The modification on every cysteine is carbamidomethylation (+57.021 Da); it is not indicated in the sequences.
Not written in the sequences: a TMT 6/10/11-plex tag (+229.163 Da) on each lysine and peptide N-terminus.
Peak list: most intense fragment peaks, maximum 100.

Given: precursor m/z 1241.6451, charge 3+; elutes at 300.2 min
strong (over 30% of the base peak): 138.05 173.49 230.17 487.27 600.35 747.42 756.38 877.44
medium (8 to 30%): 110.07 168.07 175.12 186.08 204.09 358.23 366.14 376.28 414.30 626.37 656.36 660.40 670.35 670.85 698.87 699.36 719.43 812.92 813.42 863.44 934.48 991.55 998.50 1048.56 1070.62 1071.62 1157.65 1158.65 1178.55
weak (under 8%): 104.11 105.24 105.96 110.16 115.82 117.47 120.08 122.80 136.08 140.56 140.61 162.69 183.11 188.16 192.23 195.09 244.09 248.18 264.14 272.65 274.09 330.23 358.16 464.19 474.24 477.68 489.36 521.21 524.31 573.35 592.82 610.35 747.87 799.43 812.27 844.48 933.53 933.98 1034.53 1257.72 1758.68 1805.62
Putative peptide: QELFPFGPGHGDLELEAGDDLVSPALELSTALR, very high, 99%
PTMs: only the fixed ones | Error: +2.5 ppm | Intensity explained: 52% | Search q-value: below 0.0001 | Neutral mass: 3721.913 Da
Peak assignments:
110.07 Imm-H
120.08 Imm-F
175.12 y1+
230.17 whole tag
244.09 internal AGD
330.23 a1+
358.16 internal DLE
358.23 b1+
464.19 internal PGHGD
487.27 b2+
524.31 internal PALEL
600.35 b3+
660.40 y6+
670.35 b10++
670.85 b10++ isotope
698.87 b11++
699.36 b11++ isotope
719.43 a4+
747.42 b4+
756.38 b12++
812.92 b13++
844.48 b5+
877.44 b14++
933.98 b15++
934.48 b15++ isotope
991.55 b6+
998.50 b16++
1048.56 b7+
1070.62 y10+
1071.62 y10+ isotope
1157.65 y11+
1158.65 y11+ isotope

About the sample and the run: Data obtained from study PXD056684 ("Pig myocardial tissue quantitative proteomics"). Source organism: Sus scrofa domesticus. Recorded for this sample: strain: Large White; material: myocardial tissue. Proteolysis was carried out with trypsin. The mass spectrometer used was Orbitrap Fusion, with HCD as the fragmentation method.